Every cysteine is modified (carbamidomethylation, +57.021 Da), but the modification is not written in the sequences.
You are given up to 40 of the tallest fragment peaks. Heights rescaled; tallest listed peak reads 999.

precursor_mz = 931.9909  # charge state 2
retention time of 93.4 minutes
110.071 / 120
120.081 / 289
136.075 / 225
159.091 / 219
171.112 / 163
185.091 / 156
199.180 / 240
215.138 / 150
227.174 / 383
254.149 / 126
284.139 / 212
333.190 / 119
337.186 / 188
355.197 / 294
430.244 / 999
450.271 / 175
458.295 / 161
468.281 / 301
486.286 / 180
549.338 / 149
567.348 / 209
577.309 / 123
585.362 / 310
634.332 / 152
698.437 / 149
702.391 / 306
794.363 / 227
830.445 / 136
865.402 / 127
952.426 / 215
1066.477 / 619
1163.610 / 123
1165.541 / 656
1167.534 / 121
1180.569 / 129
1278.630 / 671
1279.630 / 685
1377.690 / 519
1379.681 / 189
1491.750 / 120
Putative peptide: GLTTLVLVNSACGFPWK, secure, 99%
Precursor mass error: -4.7 ppm
Intensity explained: 74%
Cleavages seen: 12 of 16
Protein: Constitutive coactivator of peroxisome proliferator-activated receptor gamma (FAM120B, Q96EK7)
Position in protein: 779-795
Identified fragments: 120.081 imm F, 159.091 imm W, 171.112 b2, 215.138 int(LT), 254.149 b3-H2O, 284.139 int(PW), 333.190 y2, 355.197 b4-H2O, 430.244 y3, 458.295 a5, 468.281 b5-H2O, 486.286 b5, 567.348 b6-H2O, 577.309 y4, 585.362 b6, 634.332 y5, 698.437 b7, 794.363 y6, 865.402 y7, 952.426 y8, 1066.477 y9, 1165.541 y10, 1278.630 y11, 1279.630 y11 M+1, 1377.690 y12

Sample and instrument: Species: Homo sapiens. Experimental condition: extract: whole proteome; method: triplex SILAC (light/medium/heavy), basic reversed-phase fractionation, Q Exactive; silac mix: light lenalidomide 1 uM, medium lenalidomide 10 uM, heavy DMSO; fraction: 13. Protease for the digest: trypsin. The data were collected using HCD fragmentation.